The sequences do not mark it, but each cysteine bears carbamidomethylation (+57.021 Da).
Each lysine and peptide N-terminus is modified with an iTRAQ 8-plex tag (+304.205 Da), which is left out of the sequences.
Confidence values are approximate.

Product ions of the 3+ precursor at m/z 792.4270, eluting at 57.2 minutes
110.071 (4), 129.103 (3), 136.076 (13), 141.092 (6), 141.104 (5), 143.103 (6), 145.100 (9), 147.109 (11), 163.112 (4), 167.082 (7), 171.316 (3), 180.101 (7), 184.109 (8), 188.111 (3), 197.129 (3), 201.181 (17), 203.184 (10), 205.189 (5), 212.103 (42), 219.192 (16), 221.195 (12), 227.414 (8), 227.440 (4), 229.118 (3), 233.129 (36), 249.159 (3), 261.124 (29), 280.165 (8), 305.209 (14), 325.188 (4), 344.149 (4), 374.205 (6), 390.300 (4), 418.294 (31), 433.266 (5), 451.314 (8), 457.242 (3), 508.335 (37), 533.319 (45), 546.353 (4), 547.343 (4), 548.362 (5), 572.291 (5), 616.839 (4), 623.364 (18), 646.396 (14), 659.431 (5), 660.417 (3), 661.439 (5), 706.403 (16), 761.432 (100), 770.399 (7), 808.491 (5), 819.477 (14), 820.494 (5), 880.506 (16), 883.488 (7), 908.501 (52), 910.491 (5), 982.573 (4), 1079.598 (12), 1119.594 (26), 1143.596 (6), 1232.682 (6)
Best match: LDLDFPNLPYLM[+15.9949]DGK
Chance of being right: 99%
Mods: oxidation on M12
Intensity explained: 71%
Stretches of unproven order: P6-N7, P9-Y10
Annotated peaks: 451.314 y1; 508.335 y2; 623.364 y3; 770.399 y4; 883.488 y5; 1143.596 y7; 418.294 b1; 533.319 b2; 646.396 b3; 761.432 b4; 908.501 b5; 1119.594 b7; 1232.682 b8; 706.403 y4-CH4SO; 1079.598 y7-CH4SO; 390.300 a1; 880.506 a5; 184.109 internal PN-CO; 212.103 internal PN; 229.118 internal DL; 233.129 internal PY-CO; 261.124 internal PY; 325.188 internal PNL; 374.205 internal LPY; 136.076 imm. Y; 305.209 intact tag

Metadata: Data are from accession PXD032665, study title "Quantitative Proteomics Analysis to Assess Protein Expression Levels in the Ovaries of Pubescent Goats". Organism(s): Capra hircus. The sample: strain: Anhui white goat; material: ovary; itraq mix: prepubertal and pubertal ovaries. Protein cleavage by trypsin. Acquisition instrument: Q Exactive HF.